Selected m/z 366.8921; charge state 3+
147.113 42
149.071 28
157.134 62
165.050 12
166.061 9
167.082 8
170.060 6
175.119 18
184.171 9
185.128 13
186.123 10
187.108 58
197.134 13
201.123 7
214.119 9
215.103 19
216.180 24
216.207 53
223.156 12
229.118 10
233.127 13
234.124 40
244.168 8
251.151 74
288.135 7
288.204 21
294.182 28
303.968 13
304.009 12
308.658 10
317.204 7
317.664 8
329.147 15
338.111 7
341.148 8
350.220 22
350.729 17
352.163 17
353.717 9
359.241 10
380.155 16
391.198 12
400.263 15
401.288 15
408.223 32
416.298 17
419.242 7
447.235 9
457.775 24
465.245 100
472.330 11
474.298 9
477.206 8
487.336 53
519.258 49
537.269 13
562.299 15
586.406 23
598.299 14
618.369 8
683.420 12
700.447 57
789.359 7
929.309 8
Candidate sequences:
  ALDVNVALRK (prob. 99%)
Mods: none | Formula: C48H87N15O14 | Theoretical neutral mass: 1097.6557 Da | Bonds covered: 7 of 9 | Measured neutral mass: 1097.654 Da | Order taken from the database: A1-L2, L8-R9
Ions assigned:
  147.113 y1
  157.134 a2
  185.128 b2
  244.168 y4++
  329.147 internal-DVN
  350.729 y6++
  400.263 y7++
  416.298 y3
  457.775 y8++
  487.336 y4
  586.406 y5
  683.420 y6-NH3
  700.447 y6
Likely interfering peptide: LHVDPENFK (3+, m/z 366.86): b2 251.151, y2 294.182, b3 350.220, y3 408.223, b4 465.245, y4 537.269, b5 562.299

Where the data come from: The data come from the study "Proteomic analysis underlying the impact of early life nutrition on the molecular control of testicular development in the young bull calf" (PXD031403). The material is from Bos taurus. Holstein bull calves were fed a high or moderate plane of nutrition for the first 12 weeks of life. Testes parenchyma proteomes were compared to see how early life nutrition affects testicular development. Sample details: material: testes parenchyma. Protein cleavage by trypsin. Peptides were fragmented with HCD and the spectra were recorded on Q Exactive.